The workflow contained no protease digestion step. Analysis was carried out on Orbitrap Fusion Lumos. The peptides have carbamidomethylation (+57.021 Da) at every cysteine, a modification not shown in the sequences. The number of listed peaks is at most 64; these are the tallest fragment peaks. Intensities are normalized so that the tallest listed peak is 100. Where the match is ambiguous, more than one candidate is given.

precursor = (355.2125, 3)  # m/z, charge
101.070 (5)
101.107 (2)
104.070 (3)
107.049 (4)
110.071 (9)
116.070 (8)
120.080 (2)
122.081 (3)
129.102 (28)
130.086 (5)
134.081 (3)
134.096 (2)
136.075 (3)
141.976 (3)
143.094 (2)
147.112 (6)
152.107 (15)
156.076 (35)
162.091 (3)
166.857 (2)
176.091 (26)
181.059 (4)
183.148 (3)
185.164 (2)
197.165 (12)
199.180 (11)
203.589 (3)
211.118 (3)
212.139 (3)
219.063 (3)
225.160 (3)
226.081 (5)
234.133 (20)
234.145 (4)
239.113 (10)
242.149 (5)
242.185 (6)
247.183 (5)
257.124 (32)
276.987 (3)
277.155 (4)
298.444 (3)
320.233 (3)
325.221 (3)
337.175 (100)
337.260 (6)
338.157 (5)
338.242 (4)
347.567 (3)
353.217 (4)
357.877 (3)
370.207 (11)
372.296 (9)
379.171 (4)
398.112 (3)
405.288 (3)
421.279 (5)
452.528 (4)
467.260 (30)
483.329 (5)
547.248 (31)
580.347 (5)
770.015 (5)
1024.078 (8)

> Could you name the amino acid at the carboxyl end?
Residue: histidine (H).

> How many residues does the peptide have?
Residues: 9.

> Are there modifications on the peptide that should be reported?
No reportable modification.

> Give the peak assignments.
y1+ = 156.076; y2+ = 257.124; y3+ = 370.207; y4+ = 467.260; y4++ = 234.133; b2+ = 242.185; b4+ = 483.329; y2-H2O+ = 239.113; b2-NH3+ = 225.160; b3-H2O+ = 337.260; b3-NH3+ = 338.242; b5-NH3+ = 580.347; a1+ = 101.107; immonium Q = 101.070; immonium H = 110.071

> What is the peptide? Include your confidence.
- KILQNPITH | 99%